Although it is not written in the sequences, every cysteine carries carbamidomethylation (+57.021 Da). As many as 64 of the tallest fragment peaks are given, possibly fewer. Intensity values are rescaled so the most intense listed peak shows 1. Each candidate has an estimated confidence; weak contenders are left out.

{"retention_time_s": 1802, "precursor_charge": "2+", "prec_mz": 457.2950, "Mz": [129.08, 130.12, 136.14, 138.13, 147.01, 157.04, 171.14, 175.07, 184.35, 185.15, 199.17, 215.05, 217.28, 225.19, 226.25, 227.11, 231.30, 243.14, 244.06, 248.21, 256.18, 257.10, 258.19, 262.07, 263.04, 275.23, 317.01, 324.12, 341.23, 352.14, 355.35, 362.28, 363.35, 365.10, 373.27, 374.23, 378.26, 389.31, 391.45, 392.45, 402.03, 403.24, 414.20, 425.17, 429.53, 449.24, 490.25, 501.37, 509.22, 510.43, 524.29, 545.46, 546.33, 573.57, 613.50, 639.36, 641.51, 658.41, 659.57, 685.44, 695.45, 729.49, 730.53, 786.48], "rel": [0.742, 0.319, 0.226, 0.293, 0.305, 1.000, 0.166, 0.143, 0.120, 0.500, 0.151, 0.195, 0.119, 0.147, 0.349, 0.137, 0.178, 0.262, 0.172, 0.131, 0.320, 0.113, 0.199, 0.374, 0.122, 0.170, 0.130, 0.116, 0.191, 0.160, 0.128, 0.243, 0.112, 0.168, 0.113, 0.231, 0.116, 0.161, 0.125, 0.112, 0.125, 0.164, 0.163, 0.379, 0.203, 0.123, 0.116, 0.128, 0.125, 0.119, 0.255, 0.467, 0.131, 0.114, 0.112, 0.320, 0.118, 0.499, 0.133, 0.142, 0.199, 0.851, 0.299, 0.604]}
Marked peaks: y1 +K = 147.01, y2 +K = 275.23, y3 +N = 389.31, y5 +GV = 545.46, y6 +L = 658.41, y7 +A = 729.49, b2 +AI = 185.15, b3 +A = 256.18, b7 = 639.36, y1-H2O = 129.08, y2-NH3 = 258.19, a2 = 157.04, y5 M+1 = 546.33, y6 M+1 = 659.57, y7 M+1 = 730.53
Likeliest peptide: AIALGVNKK [high, 99%]
Formula: C41H76N12O11 | Intensity explained: 41% | Bond coverage: 6 of 8 | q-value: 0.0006 | Order not fixed by the main ion series: A1-I2, G5-V6

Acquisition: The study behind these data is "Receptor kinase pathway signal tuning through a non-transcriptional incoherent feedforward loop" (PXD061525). The sample is from Arabidopsis thaliana. Sample details: treatment: CLE45 peptide; material: roots; dose: 20 nM; time: 3 h treatment; extract: anti-GFP immunoprecipitate, gel lane 15-250 kDa. The peptides result from digestion with trypsin. Data were collected on Orbitrap Fusion. MS2 resolution: low (0.5 m/z tolerance).